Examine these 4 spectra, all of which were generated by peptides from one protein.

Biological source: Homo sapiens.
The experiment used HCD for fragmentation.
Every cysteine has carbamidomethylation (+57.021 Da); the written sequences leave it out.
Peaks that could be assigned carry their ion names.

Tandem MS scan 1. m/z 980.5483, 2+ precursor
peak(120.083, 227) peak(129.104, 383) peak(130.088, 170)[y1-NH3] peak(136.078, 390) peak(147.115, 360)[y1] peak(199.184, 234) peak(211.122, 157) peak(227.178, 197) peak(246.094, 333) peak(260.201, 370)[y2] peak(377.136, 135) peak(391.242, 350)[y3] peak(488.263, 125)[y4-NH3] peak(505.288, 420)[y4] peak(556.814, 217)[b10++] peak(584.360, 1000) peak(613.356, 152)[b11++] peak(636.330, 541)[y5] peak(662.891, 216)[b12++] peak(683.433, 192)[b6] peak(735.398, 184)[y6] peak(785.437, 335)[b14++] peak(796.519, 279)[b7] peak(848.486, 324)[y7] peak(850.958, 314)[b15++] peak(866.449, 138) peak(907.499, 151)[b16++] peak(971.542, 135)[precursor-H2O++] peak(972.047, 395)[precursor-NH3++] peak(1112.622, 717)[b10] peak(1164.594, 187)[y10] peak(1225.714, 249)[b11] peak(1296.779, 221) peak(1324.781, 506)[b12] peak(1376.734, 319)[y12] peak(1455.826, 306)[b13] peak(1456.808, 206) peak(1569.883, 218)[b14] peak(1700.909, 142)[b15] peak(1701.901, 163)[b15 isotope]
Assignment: VKKLDVLSNDLVMNMLK, good, 90%

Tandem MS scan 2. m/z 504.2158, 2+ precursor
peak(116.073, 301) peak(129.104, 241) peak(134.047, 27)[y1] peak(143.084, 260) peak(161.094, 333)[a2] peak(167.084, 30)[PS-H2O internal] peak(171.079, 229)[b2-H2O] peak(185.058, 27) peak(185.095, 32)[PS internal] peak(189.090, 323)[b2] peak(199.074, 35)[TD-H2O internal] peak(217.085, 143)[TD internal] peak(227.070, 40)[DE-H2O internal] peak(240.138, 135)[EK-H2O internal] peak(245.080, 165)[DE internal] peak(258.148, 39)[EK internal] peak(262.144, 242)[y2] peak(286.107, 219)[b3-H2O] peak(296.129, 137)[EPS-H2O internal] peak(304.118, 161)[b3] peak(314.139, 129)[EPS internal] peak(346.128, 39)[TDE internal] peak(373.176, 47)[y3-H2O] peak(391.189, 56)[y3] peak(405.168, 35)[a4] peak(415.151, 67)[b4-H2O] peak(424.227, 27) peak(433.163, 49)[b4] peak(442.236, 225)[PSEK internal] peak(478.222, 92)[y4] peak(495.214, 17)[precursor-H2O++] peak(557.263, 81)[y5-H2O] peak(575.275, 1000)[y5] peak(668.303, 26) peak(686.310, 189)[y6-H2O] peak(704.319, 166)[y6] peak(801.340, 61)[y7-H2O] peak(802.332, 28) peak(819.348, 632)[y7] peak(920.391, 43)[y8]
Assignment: STDEPSEKD, firm, 99%

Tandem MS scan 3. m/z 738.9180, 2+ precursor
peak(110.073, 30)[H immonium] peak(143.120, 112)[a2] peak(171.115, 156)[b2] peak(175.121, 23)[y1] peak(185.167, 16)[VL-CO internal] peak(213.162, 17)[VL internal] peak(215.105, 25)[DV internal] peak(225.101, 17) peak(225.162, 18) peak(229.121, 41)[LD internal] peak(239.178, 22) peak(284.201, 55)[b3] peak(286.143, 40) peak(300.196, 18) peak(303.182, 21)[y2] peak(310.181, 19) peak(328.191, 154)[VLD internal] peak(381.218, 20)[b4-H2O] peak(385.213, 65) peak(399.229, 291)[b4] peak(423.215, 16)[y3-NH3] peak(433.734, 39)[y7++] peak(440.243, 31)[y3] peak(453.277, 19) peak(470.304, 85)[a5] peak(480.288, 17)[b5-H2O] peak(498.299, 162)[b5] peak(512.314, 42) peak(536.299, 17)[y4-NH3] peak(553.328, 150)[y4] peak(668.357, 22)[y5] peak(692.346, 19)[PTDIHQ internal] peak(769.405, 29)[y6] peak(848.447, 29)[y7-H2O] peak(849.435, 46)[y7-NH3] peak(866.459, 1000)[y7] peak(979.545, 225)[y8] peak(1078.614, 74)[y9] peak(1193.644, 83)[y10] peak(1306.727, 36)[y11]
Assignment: AVLDVIPTDIHQR, firm, 99%

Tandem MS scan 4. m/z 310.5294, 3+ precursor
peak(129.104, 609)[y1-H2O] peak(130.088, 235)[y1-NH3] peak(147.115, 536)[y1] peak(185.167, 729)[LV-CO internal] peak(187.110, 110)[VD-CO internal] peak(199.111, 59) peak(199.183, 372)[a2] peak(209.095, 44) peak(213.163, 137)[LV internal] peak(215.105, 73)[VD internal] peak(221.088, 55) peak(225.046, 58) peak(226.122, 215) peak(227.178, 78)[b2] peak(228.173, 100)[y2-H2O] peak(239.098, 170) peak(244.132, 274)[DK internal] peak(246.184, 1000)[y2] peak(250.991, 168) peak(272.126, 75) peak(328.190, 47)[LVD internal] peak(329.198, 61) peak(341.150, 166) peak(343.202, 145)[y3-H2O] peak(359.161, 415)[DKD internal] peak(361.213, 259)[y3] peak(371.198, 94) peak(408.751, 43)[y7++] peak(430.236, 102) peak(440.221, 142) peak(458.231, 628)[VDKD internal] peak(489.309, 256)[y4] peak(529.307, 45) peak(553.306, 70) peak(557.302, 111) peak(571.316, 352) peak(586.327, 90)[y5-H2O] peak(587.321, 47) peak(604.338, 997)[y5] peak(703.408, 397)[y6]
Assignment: ILVDKDVK, firm, 99%

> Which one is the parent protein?
Fructose-1,6-bisphosphatase 1 (FBP1, P09467).

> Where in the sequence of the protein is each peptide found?
VKKLDVLSNDLVMNMLK (71-87), STDEPSEKD (144-152), ILVDKDVK (195-202), AVLDVIPTDIHQR (302-314).

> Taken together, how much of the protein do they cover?
Covered: 47 of 338 residues = 14%.